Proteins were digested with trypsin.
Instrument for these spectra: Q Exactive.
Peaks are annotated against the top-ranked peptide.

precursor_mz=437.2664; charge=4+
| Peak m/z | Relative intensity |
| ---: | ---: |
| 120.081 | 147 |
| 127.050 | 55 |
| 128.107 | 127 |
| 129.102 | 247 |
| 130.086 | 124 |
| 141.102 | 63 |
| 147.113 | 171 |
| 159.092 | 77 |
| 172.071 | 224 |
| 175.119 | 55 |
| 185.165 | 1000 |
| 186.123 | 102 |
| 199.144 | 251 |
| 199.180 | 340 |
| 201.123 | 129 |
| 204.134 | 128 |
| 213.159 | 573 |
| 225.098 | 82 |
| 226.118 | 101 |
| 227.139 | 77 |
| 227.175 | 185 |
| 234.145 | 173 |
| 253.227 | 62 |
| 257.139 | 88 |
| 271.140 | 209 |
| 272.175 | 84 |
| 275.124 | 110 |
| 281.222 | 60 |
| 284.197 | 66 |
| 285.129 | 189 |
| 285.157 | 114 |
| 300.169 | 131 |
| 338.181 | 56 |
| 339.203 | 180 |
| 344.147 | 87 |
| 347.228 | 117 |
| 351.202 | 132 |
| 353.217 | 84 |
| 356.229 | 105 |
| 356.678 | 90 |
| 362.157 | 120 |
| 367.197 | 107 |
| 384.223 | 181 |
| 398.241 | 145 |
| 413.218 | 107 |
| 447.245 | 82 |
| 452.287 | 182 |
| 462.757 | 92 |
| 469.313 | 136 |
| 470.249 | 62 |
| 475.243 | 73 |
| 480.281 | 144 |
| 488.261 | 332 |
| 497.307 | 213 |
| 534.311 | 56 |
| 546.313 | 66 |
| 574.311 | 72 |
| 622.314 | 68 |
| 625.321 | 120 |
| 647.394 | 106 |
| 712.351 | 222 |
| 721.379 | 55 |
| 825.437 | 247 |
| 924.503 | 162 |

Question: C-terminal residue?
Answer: Lysine [K].

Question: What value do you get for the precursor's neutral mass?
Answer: 1745.036 Da, i.e. (m/z − 1.00728) × 4.

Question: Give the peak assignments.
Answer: [(120.081, "imm(F)"), (129.102, "y1-H2O"), (130.086, "y1-NH3"), (147.113, "y1"), (186.123, "y2-H2O"), (199.180, "a2"), (204.134, "y2"), (227.175, "b2"), (271.140, "int GNV"), (284.197, "b3"), (285.157, "int LGN"), (338.181, "int LSH"), (344.147, "int SHH-H2O"), (351.202, "y3"), (356.678, "y6(2+)"), (362.157, "int SHH"), (384.223, "int LGNV"), (398.241, "b4"), (413.218, "y7(2+)"), (462.757, "y8(2+)"), (469.313, "a5"), (470.249, "y4-H2O"), (475.243, "int LSHH"), (480.281, "b5-NH3"), (488.261, "y4"), (497.307, "b5"), (625.321, "y5"), (712.351, "y6"), (825.437, "y7"), (924.503, "y8")]

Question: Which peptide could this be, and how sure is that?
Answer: LLGNVLVIVLSHHFGK [99%]

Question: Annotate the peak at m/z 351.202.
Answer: m/z 351.202 is y3: the last 3 residues (FGK), charge 1+.

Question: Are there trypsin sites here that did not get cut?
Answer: There are none.